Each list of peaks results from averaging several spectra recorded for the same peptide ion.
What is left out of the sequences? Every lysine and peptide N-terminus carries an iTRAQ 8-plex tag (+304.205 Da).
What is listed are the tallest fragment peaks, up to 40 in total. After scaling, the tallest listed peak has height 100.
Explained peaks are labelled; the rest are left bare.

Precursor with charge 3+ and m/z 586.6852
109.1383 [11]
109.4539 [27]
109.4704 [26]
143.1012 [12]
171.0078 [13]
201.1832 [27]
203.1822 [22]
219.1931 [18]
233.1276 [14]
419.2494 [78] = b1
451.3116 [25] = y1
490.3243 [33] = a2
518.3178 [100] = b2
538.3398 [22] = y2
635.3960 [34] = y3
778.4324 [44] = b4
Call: NVPYVFVPSK
Confidence in the match: 99%
Mods: only the fixed ones
Theoretical neutral mass: 1757.0337 Da
Bond coverage: 6 of 9

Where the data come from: The biological material was derived from Arabidopsis thaliana. Frag. method: HCD.